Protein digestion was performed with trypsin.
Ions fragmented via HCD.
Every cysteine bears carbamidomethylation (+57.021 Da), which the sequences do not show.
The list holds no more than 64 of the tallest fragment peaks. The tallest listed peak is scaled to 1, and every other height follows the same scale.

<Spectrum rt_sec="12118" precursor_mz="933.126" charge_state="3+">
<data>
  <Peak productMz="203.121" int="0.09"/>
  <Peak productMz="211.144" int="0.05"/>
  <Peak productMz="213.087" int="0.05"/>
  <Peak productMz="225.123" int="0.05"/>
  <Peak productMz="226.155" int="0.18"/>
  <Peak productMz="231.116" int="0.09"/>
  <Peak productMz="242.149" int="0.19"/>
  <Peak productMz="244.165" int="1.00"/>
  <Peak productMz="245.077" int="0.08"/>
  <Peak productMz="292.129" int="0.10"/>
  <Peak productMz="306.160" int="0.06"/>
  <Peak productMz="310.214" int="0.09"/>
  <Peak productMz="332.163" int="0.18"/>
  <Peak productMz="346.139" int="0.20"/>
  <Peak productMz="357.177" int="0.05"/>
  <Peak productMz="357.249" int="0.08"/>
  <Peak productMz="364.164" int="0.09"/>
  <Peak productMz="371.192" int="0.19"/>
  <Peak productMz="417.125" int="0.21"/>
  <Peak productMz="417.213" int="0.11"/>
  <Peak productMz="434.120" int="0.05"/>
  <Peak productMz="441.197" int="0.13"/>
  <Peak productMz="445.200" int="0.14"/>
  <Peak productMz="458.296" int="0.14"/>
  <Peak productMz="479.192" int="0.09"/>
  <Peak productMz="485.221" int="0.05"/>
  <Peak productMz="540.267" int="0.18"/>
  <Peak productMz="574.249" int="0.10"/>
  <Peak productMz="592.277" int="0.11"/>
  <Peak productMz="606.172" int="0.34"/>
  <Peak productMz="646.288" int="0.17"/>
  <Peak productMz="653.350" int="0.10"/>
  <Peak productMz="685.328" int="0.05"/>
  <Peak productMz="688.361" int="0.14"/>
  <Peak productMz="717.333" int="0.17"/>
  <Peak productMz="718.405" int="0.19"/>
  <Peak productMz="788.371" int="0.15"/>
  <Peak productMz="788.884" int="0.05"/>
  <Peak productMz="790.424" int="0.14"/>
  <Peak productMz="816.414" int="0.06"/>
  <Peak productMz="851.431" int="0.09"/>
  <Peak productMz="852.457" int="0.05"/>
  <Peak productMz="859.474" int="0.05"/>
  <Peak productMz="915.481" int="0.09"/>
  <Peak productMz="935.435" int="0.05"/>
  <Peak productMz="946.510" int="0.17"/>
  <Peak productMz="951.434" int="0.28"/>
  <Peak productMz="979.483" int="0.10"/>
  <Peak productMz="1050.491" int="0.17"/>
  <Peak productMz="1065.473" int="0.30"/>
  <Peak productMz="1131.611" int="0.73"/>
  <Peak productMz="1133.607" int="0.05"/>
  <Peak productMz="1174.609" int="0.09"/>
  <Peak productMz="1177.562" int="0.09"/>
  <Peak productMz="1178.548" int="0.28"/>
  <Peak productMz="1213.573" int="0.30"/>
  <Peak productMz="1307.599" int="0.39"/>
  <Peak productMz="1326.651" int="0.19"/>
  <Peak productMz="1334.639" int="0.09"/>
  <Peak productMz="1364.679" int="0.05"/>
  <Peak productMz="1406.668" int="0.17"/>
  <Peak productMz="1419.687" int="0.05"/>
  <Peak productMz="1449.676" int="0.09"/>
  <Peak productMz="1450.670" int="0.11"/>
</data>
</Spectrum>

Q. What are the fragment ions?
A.
225.123,b2-NH3
226.155,y2-H2O
242.149,b2
244.165,y2
357.177,internal QEV
357.249,y3
371.192,b3
458.296,y4
688.361,b6
851.431,b7
859.474,y7
946.510,y8
979.483,b8
1174.609,y10
1334.639,y11
1449.676,y12
1450.670,y12 isotope

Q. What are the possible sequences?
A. LQEVAFYQLQQDCDLSCQITIPK (99%)

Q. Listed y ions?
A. y2, y3, y4, y7, y8, y10, y11 and y12.

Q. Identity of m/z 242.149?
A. The identity of the m/z 242.149 peak is b2: the first 2 residues (LQ), charge 1+.

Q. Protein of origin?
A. Rho GTPase-activating protein 6 (ARHGAP6, O43182), residues 227 to 249.

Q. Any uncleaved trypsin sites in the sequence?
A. None were missed.